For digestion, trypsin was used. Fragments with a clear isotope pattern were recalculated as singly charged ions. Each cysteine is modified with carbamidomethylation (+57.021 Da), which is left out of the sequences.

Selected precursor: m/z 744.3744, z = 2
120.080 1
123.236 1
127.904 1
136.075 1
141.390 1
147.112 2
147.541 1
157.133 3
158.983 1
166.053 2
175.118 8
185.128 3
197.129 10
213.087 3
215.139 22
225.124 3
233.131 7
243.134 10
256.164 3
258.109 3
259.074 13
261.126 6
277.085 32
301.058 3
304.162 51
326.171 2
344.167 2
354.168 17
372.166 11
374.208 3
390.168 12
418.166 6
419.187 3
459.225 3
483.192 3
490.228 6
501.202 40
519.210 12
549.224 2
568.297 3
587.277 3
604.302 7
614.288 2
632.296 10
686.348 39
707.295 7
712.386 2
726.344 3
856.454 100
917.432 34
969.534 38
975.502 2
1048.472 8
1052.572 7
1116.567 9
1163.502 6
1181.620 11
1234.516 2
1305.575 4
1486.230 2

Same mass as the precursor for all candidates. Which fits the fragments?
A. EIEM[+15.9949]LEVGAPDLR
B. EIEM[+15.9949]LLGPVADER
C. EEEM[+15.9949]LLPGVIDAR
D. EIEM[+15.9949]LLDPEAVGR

B, i.e. EIEM[+15.9949]LLGPVADER.

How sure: confident, 99%
Labelled peaks: 175.118 y1; 197.129 internal PV; 215.139 a2; 225.124 b2-H2O; 233.131 internal M[+15.9949]L-CO; 243.134 b2; 259.074 internal EM[+15.9949]-H2O; 261.126 internal M[+15.9949]L; 277.085 internal EM[+15.9949]; 304.162 y2; 354.168 b3-H2O; 374.208 internal M[+15.9949]LL; 390.168 internal IEM[+15.9949]; 419.187 y3; 490.228 y4; 501.202 b4-H2O; 519.210 b4; 568.297 b5-CH4SO; 604.302 a5; 614.288 b5-H2O; 632.296 b5; 686.348 y6; 726.344 y7-NH3; 856.454 y8; 969.534 y9; 1052.572 y10-CH4SO; 1116.567 y10; 1181.620 y11-CH4SO